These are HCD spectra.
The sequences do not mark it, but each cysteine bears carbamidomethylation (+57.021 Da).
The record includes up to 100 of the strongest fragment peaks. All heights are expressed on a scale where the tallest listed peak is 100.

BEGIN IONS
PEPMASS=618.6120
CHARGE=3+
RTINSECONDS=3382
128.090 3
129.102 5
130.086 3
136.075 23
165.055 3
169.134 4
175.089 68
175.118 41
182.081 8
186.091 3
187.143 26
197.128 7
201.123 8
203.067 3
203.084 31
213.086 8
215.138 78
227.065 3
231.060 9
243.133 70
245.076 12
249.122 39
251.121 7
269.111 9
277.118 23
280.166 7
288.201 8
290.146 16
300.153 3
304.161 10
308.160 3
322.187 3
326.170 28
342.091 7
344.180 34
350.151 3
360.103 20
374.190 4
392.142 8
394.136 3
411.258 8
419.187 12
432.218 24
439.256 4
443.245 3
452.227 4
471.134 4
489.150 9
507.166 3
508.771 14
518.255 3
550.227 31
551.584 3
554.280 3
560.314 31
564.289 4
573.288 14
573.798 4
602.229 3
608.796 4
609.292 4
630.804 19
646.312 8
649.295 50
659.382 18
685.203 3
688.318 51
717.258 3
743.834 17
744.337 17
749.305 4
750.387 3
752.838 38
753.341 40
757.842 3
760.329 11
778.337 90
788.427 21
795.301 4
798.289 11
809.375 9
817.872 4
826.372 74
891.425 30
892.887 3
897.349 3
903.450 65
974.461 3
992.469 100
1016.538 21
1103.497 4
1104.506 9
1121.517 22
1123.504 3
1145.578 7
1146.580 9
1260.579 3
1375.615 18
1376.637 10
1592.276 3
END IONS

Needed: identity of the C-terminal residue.
Arginine, i.e. R.

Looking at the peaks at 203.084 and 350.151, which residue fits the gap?
Peak-to-peak difference 147.067; matches phenylalanine (F), residue mass 147.068.

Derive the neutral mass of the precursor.
With 1.00728 as the proton mass, (m/z − 1.00728) × 3 = 1852.814 Da.

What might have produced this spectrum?
1) AMFEDDEIDEVKQER | 99%

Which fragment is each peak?
  175.089 a2
  175.118 y1
  203.084 b2
  304.161 y2
  342.091 int EDD-H2O
  350.151 b3
  360.103 int EDD
  392.142 int FED
  432.218 y3
  452.227 y7++
  508.771 y8++
  560.314 y4
  564.289 y9-H2O++
  573.288 y9++
  630.804 y10++
  659.382 y5
  688.318 y11++
  743.834 y12-H2O++
  744.337 y12-H2O++ M+1
  752.838 y12++
  753.341 y12++ M+1
  788.427 y6
  826.372 y13++
  903.450 y7
  1016.538 y8
  1145.578 y9
  1146.580 y9 M+1
  1375.615 y11

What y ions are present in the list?
y1, y2, y3, y4, y5, y6, y7, y8, y9, y10, y11, y12 and y13.

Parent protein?
Transcription initiation protein SPT3 homolog (SUPT3H, O75486), residues 152 to 166.

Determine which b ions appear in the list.
b2 and b3.

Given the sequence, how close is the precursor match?
The m/z should be 618.6122 in theory, so the error is -0.4 ppm.